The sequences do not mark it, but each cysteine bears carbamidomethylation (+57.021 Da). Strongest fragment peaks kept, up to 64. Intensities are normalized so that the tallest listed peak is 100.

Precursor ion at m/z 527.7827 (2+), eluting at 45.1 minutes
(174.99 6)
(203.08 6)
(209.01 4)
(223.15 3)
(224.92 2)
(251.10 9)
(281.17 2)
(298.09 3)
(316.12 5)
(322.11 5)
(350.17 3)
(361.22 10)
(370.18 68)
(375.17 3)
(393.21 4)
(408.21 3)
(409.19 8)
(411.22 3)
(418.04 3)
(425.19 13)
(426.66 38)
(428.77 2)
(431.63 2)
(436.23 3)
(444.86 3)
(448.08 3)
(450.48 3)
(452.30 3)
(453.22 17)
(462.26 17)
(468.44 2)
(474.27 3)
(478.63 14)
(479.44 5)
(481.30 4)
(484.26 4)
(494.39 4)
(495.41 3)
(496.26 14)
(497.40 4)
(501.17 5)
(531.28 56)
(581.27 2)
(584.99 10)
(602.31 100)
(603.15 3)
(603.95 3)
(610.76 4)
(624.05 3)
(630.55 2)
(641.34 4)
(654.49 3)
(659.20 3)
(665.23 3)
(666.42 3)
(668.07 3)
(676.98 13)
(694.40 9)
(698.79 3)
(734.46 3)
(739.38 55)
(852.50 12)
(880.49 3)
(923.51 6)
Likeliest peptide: MALHAGLWR [very high]
PTMs: none | Precursor error: -3.2 ppm | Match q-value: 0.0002 | Protein: Voltage-dependent calcium channel gamma-7 subunit (Cacng7, P62956) | Residues: 52-60 | Organism: Mus musculus | Precursor neutral mass: 1053.551 Da | Order taken from the database: none
What each peak is: 203.08 is b2+; 298.09 is b3-H2O+; 316.12 is b3+; 361.22 is y2+; 370.18 is y6++; 425.19 is a4+; 426.66 is y7++; 453.22 is b4+; 462.26 is y8++; 474.27 is y3+; 496.26 is a5+; 531.28 is y4+; 581.27 is b6+; 602.31 is y5+; 603.15 is y5+ 13C; 694.40 is b7+; 739.38 is y6+; 852.50 is y7+; 880.49 is b8+; 923.51 is y8+

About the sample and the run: The study covers Mus musculus and Rattus norvegicus. enzyme=trypsin. The technique used to fragment the peptides was CID. Low-resolution MS/MS; allow 0.5 m/z on fragment masses.